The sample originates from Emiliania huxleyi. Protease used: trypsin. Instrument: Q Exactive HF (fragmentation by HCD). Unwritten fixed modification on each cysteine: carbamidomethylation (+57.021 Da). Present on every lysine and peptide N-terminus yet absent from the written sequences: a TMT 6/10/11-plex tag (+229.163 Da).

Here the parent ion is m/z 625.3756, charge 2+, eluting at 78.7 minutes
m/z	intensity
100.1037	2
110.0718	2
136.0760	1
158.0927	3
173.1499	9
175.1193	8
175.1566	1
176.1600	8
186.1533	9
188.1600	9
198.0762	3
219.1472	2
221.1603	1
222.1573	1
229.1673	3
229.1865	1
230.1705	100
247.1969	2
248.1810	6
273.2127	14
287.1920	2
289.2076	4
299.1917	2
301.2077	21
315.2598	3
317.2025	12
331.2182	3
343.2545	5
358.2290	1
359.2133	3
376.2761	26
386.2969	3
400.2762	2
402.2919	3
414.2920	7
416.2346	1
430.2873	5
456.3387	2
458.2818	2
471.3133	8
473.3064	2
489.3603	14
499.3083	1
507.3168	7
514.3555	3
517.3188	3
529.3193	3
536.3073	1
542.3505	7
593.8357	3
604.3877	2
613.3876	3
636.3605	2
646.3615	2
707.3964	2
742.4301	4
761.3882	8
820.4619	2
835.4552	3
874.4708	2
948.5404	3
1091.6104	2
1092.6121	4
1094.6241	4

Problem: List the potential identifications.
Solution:
#1 SLDTDLK (fairly high)

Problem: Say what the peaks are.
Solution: y1 = 376.2761; y2 = 489.3603; y3 = 604.3877; y5 = 820.4619; b1 = 317.2025; b2 = 430.2873; b4 = 646.3615; b5 = 761.3882; b6 = 874.4708; a1 = 289.2076; a2 = 402.2919; a3 = 517.3188; whole tag = 230.1705

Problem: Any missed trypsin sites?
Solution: No, none.